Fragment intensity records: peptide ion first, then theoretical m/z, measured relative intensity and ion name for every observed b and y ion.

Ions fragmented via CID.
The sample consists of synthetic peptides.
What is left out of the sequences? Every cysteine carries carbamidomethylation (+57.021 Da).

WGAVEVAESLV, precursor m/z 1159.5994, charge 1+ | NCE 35
- 518.282, 1 y5
- 543.256, 6 b5
- 617.350, 3 y6
- 642.325, 9 b6
- 713.362, 15 b7
- 746.393, 2 y7
- 842.404, 37 b8
- 929.436, 30 b9
- 1042.520, 100 b10

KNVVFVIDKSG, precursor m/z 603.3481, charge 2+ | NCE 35
- 243.145, 11 b2
- 260.142, 4 y5++
- 291.166, 26 y3
- 294.679, 9 b5++
- 342.214, 15 b3
- 344.213, 6 b6++
- 406.193, 32 y4
- 432.745, 4 y8++
- 441.282, 47 b4
- 458.269, 26 b8++
- 482.279, 4 y9++
- 519.277, 45 y5
- 522.316, 36 b9++
- 539.301, 26 y10++
- 565.832, 100 b10++
- 588.350, 74 b5
- 618.346, 34 y6
- 687.419, 64 b6
- 765.414, 64 y7
- 800.503, 96 b7
- 864.483, 36 y8
- 915.530, 83 b8
- 963.551, 23 y9
- 1043.625, 28 b9
- 1077.594, 77 y10

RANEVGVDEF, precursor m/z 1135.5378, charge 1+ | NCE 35
- 471.231, 4 b4
- 570.299, 1 b5
- 627.321, 2 b6
- 726.389, 3 b7
- 841.416, 100 b8
- 970.459, 16 b9

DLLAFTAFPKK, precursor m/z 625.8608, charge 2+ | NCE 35
- 229.118, 31 b2
- 275.208, 2 y2
- 342.202, 40 b3
- 346.211, 1 y6++
- 372.261, 31 y3
- 413.239, 24 b4
- 419.745, 7 y7++
- 455.263, 6 y8++
- 511.805, 70 y9++
- 519.329, 34 y4
- 552.808, 7 b10++
- 560.308, 59 b5
- 568.347, 49 y10++
- 590.366, 36 y5
- 661.356, 9 b6
- 691.414, 54 y6
- 732.393, 11 b7
- 838.482, 100 y7
- 879.461, 20 b8
- 909.519, 93 y8
- 976.514, 2 b9
- 1022.603, 31 y9
- 1104.609, 1 b10

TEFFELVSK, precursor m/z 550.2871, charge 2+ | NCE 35
- 231.098, 29 b2
- 234.145, 4 y2
- 333.213, 4 y3
- 378.166, 8 b3
- 435.242, 5 y7++
- 446.297, 4 y4
- 525.234, 2 b4
- 575.340, 7 y5
- 654.277, 2 b5
- 722.408, 23 y6
- 767.361, 2 b6
- 866.429, 4 b7
- 869.477, 100 y7

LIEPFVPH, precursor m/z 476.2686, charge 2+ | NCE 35
- 156.077, 10 y1
- 227.175, 55 b2
- 250.137, 2 y4++
- 253.130, 29 y2
- 298.663, 2 y5++
- 352.198, 3 y3
- 356.218, 48 b3
- 363.184, 22 y6++
- 419.727, 5 y7++
- 453.271, 8 b4
- 499.266, 3 y4
- 596.319, 100 y5
- 600.339, 2 b5
- 699.408, 5 b6
- 725.362, 77 y6
- 796.460, 4 b7
- 838.446, 1 y7

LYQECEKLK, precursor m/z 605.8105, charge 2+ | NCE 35
- 260.197, 12 y2
- 277.155, 22 b2
- 388.292, 21 y3
- 405.213, 10 b3
- 467.737, 48 y7++
- 517.334, 12 y4
- 532.758, 5 b8++
- 534.256, 8 b4
- 549.268, 100 y8++
- 677.365, 39 y5
- 694.286, 3 b5
- 806.408, 75 y6
- 823.329, 14 b6
- 934.466, 91 y7
- 951.424, 10 b7
- 1064.508, 38 b8
- 1097.530, 5 y8

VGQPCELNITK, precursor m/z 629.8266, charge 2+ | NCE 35
- 248.160, 3 y2
- 285.156, 15 b3
- 361.245, 2 y3
- 439.226, 1 y7++
- 475.287, 6 y4
- 487.752, 31 y8++
- 551.782, 8 y9++
- 580.292, 2 y10++
- 588.372, 6 y5
- 671.282, 2 b6
- 717.414, 3 y6
- 784.366, 3 b7
- 877.445, 4 y7
- 974.498, 100 y8
- 1011.493, 5 b9
- 1112.541, 2 b10
- 1159.578, 1 y10

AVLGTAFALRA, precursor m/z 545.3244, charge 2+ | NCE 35
- 171.113, 3 b2
- 246.156, 8 y2
- 284.197, 4 b3
- 341.218, 4 b4
- 359.240, 8 y3
- 375.219, 1 y7++
- 403.730, 2 y8++
- 430.277, 12 y4
- 442.266, 12 b5
- 460.272, 19 y9++
- 500.801, 100 b10++
- 509.806, 9 y10++
- 513.303, 31 b6
- 577.346, 18 y5
- 648.383, 13 y6
- 660.372, 5 b7
- 731.409, 8 b8
- 749.430, 6 y7
- 806.452, 14 y8
- 844.493, 8 b9
- 919.536, 11 y9

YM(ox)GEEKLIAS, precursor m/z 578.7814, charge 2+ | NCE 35
- 177.087, 12 y2
- 290.171, 3 y3
- 311.106, 19 b2
- 368.127, 2 b3
- 395.221, 2 y7++
- 403.255, 2 y4
- 434.199, 7 b7++
- 490.742, 34 b8++
- 497.170, 13 b4
- 526.260, 100 b9++
- 531.350, 4 y5
- 626.213, 10 b5
- 660.393, 8 y6
- 754.308, 5 b6
- 789.435, 2 y7
- 846.457, 58 y8
- 867.392, 23 b7
- 980.476, 79 b8
- 993.492, 1 y9
- 1051.513, 8 b9

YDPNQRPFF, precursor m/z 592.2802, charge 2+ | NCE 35
- 279.098, 7 b2
- 410.207, 7 y3
- 453.235, 100 y7++
- 509.741, 14 b8++
- 510.749, 10 y8++
- 566.309, 5 y4
- 618.252, 2 b5
- 694.367, 3 y5
- 774.353, 6 b6
- 808.410, 2 y6
- 905.463, 16 y7
- 1018.474, 2 b8
- 1020.490, 2 y8